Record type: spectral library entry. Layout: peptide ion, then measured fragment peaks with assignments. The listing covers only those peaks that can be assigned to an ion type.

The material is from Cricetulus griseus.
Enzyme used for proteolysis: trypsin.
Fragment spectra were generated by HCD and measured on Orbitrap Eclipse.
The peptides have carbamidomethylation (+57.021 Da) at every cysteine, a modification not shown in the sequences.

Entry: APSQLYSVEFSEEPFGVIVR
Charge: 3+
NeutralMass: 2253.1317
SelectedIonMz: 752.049
ions:
  175.119: 14  # y1
  387.278: 6  # y3
  394.244: 21  # y7 2+
  543.356: 19  # y5
  690.431: 16  # y6
  747.371: 7  # b7
  787.482: 100  # y7
  916.516: 11  # y8
  975.482: 31  # b9
  1045.579: 11  # y9
  1132.586: 9  # y10
Est. probability: 99%

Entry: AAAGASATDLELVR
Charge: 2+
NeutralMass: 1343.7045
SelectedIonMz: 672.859
ions:
  143.081: 34  # b2
  175.118: 29  # y1
  200.103: 17  # AAG internal
  214.118: 11  # b3
  243.143: 11  # a4
  271.139: 32  # b4
  314.182: 18  # a5
  342.176: 15  # b5
  411.196: 13  # b6-H2O
  629.400: 20  # y5
  663.851: 19  # precursor-H2O 2+
  664.347: 22  # precursor-NH3 2+
  744.417: 26  # y6
  845.473: 57  # y7
  916.508: 48  # y8
  1003.538: 100  # y9
  1074.579: 27  # y10
  1131.593: 43  # y11
  1202.641: 19  # y12
Est. probability: 99%